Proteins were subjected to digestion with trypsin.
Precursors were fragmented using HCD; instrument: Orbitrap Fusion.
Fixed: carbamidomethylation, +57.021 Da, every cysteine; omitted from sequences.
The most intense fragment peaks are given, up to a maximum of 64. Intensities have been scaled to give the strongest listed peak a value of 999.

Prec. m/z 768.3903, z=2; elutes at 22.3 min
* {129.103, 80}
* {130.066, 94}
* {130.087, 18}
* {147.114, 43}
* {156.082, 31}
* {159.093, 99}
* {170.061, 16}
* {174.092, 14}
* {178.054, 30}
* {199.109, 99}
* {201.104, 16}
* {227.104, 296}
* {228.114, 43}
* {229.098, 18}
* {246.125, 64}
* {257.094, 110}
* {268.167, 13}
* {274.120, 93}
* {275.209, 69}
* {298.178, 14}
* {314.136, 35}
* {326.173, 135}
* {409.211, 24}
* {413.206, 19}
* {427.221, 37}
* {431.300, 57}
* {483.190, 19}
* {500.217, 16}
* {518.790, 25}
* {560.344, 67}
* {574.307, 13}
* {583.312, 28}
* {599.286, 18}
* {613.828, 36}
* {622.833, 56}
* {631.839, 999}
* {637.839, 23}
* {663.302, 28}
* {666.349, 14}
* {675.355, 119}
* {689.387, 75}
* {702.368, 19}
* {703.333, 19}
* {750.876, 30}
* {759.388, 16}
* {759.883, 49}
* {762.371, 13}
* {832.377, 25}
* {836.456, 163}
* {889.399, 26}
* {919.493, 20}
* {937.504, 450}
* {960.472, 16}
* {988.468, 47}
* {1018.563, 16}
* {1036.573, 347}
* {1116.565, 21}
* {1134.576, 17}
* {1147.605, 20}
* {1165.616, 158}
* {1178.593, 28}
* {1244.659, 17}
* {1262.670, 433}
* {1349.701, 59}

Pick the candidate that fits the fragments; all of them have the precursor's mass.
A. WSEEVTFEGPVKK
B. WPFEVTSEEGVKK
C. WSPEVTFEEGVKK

WSPEVTFEEGVKK, option C. Matched b and y ions: 7 for A, 7 for B and 18 for C.

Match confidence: 0.99
Peak identities: 631.839 = y11++; 937.504 = y8; 1262.670 = y11; 1036.573 = y9; 227.104 = int. PE; 836.456 = y7; 1165.616 = y10; 326.173 = int. PEV; 675.355 = y12++; 199.109 = int. PE-CO; 159.093 = W immonium; 274.120 = b2; 129.103 = y1-H2O; 689.387 = y6; 275.209 = y2; 560.344 = y5; 246.125 = a2; 1349.701 = y12; 431.300 = y4; 622.833 = y11-H2O++; 759.883 = parent-NH3++; 147.114 = y1; 427.221 = int. PEVT; 314.136 = int. SPE; 583.312 = y10++; 518.790 = y9++; 919.493 = y8-H2O; 1147.605 = y10-H2O; 413.206 = int. SPEV; 703.333 = int. PEVTFE; 130.087 = y1-NH3; 599.286 = b5; 1244.659 = y11-H2O; 759.388 = parent-H2O++; 500.217 = b4; 1018.563 = y9-H2O; 666.349 = y12-H2O++; 574.307 = y10-H2O++